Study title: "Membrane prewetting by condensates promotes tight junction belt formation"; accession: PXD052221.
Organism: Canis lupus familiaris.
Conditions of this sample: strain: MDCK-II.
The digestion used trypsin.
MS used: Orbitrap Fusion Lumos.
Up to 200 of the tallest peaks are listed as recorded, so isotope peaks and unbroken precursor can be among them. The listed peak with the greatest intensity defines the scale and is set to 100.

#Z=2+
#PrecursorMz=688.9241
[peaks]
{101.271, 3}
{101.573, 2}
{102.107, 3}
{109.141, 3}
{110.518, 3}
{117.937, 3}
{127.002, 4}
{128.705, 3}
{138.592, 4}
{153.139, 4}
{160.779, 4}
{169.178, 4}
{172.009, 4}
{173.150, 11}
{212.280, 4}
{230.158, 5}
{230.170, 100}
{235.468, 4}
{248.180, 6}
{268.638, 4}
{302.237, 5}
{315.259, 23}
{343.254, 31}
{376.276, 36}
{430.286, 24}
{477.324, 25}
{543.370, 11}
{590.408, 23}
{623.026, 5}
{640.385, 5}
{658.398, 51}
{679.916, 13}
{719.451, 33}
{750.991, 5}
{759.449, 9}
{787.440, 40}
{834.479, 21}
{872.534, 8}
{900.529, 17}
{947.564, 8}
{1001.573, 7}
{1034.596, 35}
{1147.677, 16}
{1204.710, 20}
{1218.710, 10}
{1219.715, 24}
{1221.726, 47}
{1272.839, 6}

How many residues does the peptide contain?
Residues: 8.

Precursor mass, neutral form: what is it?
By the relation M = (m/z − 1.00728) × 2, M is 1375.834 Da.

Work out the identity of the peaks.
230.170 whole tag | 658.398 b4 | 787.440 b5 | 376.276 y1 | 1034.596 y7 | 719.451 y4 | 343.254 b1 | 477.324 y2 | 430.286 b2 | 590.408 y3 | 315.259 a1 | 834.479 y5 | 900.529 b6 | 679.916 precursor-H2O²⁺ | 543.370 b3 | 759.449 a5 | 947.564 y6 | 872.534 a6 | 1001.573 b7 | 640.385 b4-H2O

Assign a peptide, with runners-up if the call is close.
(tmt)-LSLDELTK(tmt) (0.99)

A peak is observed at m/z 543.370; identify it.
m/z 543.370 is assigned as b3, that is, the first 3 residues (LSL), charge 1+.

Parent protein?
Ubiquitin carboxyl-terminal hydrolase 24 (USP24, A0A8C0T6C1), residues 471 to 478; number of other genes with the same peptide: 2.

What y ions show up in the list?
y1, y2, y3, y4, y5, y6 and y7.

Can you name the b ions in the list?
b1, b2, b3, b4, b5, b6 and b7.